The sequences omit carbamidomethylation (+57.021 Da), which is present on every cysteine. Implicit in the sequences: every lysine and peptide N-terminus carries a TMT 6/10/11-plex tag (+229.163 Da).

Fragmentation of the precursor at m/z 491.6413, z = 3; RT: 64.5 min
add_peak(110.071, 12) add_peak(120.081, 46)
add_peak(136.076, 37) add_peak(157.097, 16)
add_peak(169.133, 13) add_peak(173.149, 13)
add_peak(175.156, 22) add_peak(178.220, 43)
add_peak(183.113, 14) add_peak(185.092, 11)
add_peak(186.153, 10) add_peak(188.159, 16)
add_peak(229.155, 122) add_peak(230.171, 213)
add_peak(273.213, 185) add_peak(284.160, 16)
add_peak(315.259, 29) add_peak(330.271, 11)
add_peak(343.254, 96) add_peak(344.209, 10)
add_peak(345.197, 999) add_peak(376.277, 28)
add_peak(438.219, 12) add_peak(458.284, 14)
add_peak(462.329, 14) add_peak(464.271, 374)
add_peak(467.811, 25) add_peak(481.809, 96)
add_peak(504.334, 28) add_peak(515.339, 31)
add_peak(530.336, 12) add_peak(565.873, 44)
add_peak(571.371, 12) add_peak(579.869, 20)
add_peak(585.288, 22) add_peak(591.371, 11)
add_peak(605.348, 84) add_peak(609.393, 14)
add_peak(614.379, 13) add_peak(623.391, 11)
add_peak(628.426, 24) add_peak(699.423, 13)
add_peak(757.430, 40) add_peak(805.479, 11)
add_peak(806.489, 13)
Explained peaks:
376.277: y1 +K
504.334: y2 +Q
345.197: b1 +D
458.284: b2 +I
571.371: b3 +L
757.430: b5 +AD
230.171: cleaved tag
Best hit: DILADIVQK
ID confidence: very high, 98%
Chemical formula: C61[13C]8H119N13[15N]2O19
Intensity explained: 46%
Bond coverage: 6 of 8
From protein: Aldehyde oxidase 1 (Aox1, O54754)
Protein positions: 316-324
Measured neutral mass: 1471.902 Da

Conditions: The sample comes from Mus musculus. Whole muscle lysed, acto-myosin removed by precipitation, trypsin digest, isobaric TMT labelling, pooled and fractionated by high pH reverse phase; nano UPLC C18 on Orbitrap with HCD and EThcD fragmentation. The sample: run type: fraction series; material: soleus muscle. Digestion: trypsin. Setup: LTQ Orbitrap Elite, HCD.